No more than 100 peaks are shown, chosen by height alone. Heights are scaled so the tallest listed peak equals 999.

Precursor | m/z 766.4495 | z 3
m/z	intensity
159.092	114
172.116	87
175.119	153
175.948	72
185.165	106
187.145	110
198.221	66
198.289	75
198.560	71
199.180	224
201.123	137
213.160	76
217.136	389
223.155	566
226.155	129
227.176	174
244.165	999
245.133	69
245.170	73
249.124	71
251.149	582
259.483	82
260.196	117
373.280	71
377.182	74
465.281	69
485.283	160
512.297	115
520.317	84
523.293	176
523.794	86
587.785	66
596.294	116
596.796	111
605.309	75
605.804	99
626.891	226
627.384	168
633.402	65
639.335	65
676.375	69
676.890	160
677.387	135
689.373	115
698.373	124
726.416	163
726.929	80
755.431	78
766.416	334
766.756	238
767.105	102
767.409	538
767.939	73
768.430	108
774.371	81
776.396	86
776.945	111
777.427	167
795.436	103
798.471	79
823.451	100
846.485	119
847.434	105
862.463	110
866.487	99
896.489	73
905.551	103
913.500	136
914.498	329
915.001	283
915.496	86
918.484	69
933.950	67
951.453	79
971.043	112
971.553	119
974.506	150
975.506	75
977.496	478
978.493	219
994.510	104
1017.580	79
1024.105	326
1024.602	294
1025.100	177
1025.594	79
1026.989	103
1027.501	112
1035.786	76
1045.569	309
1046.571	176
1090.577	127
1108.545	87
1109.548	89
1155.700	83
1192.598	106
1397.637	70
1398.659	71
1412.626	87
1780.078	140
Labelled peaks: 244.165 y2 +PK; 1155.700 y10; 626.891 y11^2+ +P; 1024.105 y18^2+; 251.149 b2 +HI; 1045.569 b9; 523.293 b9^2+; 676.890 b12^2+ +PPI; 726.416 b13^2+ +V; 776.945 b14^2+ +T; 914.498 b16^2+ +FQ; 971.043 b17^2+ +L; 226.155 y2-H2O; 689.373 b6-NH3; 768.430 b14-NH3^2+; 223.155 a2; 1017.580 a9; 377.182 int(TFQ); 245.170 y2 isotope; 523.794 b9^2+ isotope; 677.387 b12^2+ isotope; 915.001 b16^2+ isotope; 915.496 b16^2+ 2nd isotope; 971.553 b17^2+ isotope; 1024.602 y18^2+ isotope; 1025.100 y18^2+ 2nd isotope; 1025.594 y18^2+ 3rd isotope; 1046.571 b9 isotope
Candidate peptides:
* HITTPREPLPPIVTFQLIPK	very likely
Modified residues: none; Elemental formula: C109H177N27O27; Calculated mass: 2296.3307 Da; Mass error: -1.8 ppm; Share of listed intensity explained: 41%; Cleavages seen: 9 of 19; Protein: Neurogenic locus notch homolog protein 2 (NOTCH2, Q04721); Residues: 2293-2312; Species: Homo sapiens; Measured neutral mass: 2296.327 Da; Order taken from the database: H1-I2, T3-L9, P11-I12, F15-Q16, P19-K20

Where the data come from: The sample is from Homo sapiens. The sample: strain: HEK293; material: cell lysate; extract: GFP-Trap affinity pull-down. The proteins had been digested by trypsin. Spectra from Q Exactive HF-X, fragmentation method HCD.